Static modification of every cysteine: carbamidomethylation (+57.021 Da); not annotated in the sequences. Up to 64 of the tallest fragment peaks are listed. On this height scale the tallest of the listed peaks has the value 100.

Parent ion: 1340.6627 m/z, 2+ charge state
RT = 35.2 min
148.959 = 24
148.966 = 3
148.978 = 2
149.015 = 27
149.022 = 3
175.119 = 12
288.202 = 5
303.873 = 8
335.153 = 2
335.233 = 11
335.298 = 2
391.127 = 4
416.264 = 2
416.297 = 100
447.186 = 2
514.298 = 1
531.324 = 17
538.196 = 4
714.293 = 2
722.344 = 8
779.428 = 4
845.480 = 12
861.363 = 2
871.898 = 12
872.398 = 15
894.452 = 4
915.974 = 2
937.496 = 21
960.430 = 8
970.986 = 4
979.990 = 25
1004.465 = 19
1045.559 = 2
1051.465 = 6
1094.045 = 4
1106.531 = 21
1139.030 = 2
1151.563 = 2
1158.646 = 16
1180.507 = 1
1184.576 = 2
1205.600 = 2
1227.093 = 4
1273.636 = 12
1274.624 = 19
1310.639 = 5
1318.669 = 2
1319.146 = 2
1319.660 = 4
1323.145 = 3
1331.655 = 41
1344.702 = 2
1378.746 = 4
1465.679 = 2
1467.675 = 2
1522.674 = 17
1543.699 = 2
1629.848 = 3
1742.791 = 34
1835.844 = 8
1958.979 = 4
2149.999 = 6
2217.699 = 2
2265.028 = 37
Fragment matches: 175.119: y1, 288.202: y2, 416.297: y3, 531.324: y4, 845.480: y7, 1045.559: y9, 1158.646: y10, 1344.702: y12, 1629.848: y14, 1958.979: y17, 979.990: y17^2+, 1094.045: y19^2+, 1227.093: y21^2+, 722.344: b6, 1051.465: b9, 1180.507: b10, 1522.674: b13, 1835.844: b16, 2149.999: b19, 2265.028: b20, 514.298: y4-NH3, 970.986: y17-H2O^2+, 1331.655: precursor-H2O^2+
Rank 1: VQHELDEAEERADIAESQVN(deam)KLR
Match confidence: 99%
Competing matches: -
PTMs: deamidation on N20
Chemical formula: C111H182N34O43
Calculated mass: 2679.3100 Da
Precursor error: +0.3 ppm
Intensity explained: 53%
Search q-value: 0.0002

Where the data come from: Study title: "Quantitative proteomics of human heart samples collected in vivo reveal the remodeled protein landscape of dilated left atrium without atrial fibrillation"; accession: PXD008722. The biological material was derived from Homo sapiens. Sample conditions: material: right atrium biopsy; clinical group: mitral valve regurgitation; fraction: 12. Proteins were subjected to digestion with trypsin. Instrument and fragmentation method: Q Exactive, HCD.